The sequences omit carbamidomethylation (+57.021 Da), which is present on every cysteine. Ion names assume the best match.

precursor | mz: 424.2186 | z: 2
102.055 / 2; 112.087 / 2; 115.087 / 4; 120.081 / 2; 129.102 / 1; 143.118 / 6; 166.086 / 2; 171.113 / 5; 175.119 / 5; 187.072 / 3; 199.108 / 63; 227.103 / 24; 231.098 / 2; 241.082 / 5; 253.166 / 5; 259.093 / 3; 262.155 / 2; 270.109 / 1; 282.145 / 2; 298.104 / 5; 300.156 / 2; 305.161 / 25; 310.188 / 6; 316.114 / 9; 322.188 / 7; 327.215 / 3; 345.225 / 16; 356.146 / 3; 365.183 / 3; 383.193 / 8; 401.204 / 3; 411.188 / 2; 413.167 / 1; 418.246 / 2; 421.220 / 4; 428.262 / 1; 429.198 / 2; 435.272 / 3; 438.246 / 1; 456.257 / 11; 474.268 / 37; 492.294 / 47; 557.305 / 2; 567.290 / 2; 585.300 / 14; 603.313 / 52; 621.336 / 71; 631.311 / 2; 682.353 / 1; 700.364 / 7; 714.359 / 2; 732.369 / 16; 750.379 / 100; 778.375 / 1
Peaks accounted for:
  166.086 y1
  322.188 y2
  435.272 y3
  492.294 y4
  621.336 y5
  750.379 y6
  227.103 b2
  356.146 b3
  413.167 b4
  682.353 b6
  305.161 y2-17
  418.246 y3-17
  732.369 y6-18
  199.108 a2
  143.118 int(GI-28)
  171.113 int(GI)
  187.072 int(EG)
  231.098 int(EE-28)
  241.082 int(EE-18)
  259.093 int(EE)
  282.145 int(EGI-18)
  298.104 int(EEG-18)
  300.156 int(EGI)
  316.114 int(EEG)
  327.215 int(GIR)
  429.198 int(EEGI)
  456.257 int(EGIR)
  102.055 immonium E
  112.087 immonium R-17
  120.081 immonium F
Leading candidate: PEEGIRF
Probability correct: 0.90
Runners-up: EPTTRPF - 0.05
Different peptides fit this precursor.
Modifications: none
Precursor mass error: -1.1 ppm

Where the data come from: Organism(s): Caenorhabditis elegans. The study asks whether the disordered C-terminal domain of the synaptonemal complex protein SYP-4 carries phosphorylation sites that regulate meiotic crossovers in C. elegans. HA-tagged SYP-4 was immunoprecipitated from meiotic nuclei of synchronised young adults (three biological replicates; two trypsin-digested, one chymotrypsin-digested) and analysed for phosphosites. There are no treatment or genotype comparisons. Conditions of this sample: strain: syp-4::ha(ie29); gfp::cosa-1(meIs8); genotype: HA-tagged SYP-4, GFP-tagged COSA-1; material: meiotic nuclei from germline; time: young adult (48 hours after L1); medium: peptone-enriched nematode growth medium with E. coli OP50; treatment: bait: anti-HA antibody (SYP-4::HA); extract: anti-HA immunoprecipitation, in-gel digestion. The digesting enzyme was chymotrypsin.